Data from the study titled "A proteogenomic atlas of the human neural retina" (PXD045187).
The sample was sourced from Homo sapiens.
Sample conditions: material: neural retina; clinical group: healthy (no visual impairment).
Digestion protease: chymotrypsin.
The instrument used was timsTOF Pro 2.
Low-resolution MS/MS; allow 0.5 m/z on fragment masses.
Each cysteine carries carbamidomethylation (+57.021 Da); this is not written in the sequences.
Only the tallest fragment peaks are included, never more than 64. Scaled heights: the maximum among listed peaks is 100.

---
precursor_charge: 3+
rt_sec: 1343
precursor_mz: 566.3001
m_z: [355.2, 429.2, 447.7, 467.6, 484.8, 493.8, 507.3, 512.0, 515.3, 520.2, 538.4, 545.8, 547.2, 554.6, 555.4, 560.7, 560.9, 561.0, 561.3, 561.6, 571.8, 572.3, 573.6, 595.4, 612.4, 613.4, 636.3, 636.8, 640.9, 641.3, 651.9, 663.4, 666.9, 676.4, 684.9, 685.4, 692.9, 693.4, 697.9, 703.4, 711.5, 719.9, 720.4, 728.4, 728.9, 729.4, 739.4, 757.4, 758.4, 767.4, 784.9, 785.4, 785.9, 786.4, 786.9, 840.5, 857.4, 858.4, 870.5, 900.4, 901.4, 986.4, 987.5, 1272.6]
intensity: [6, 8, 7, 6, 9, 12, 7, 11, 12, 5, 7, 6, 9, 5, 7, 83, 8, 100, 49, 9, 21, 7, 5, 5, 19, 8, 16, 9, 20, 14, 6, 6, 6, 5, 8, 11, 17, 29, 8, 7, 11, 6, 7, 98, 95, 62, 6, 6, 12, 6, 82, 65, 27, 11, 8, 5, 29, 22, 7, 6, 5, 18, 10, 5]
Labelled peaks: 729.4 y5, 857.4 y6, 429.2 y6++, 986.4 y7, 493.8 y7++, 571.8 y9++, 636.3 y10++, 692.9 y11++, 728.4 y12++, 784.9 y13++, 555.4 b5, 612.4 b6, 711.5 b7, 840.5 b8, 684.9 b12++, 758.4 b13++, 538.4 b5-NH3, 595.4 b6-NH3, 484.8 b9++ or y7-H2O++, 560.7 prec-H2O+++, 613.4 b6 M+1, 987.5 y7 M+1
Hits:
* KLALEGVEKERDFY (0.99)
Theoretical neutral mass: 1695.8832 Da; Precursor mass error: -2.8 ppm; Share of listed intensity explained: 46%; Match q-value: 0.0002; Protein's organism: Homo sapiens; Precursor neutral mass: 1695.878 Da; Residues the ladder does not order: E10-D12